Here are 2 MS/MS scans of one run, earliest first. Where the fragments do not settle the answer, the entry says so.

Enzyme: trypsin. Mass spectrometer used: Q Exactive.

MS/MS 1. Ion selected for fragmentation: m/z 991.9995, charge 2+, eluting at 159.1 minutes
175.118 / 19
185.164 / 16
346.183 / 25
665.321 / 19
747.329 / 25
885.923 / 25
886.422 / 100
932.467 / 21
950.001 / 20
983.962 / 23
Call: LVPGFEAPVNLVYSEGNR and a sodium ion in place of a proton (+21.982 Da), position not fixed by the fragments
Estimated confidence: 40%
Matched peaks: 175.12 [y1]; 185.16 [a2]; 346.18 [y3]; 665.32 [b6]; 885.92 [y16++]; 932.47 [b9]

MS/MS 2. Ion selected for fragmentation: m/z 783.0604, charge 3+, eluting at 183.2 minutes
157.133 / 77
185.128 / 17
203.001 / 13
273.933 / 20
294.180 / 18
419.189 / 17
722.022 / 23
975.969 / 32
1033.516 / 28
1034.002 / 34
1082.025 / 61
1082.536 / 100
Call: AIPDPQSSGSMLLFRADRHAR with a sodium ion in place of a proton (+21.982 Da); the site is not settled
Estimated confidence: 40%
Matched peaks: 157.13 [a2]; 185.13 [b2]; 419.19 [b4]; 1033.52 [y18++]; 1082.03 [y19++]; 1082.54 [y19++ isotope]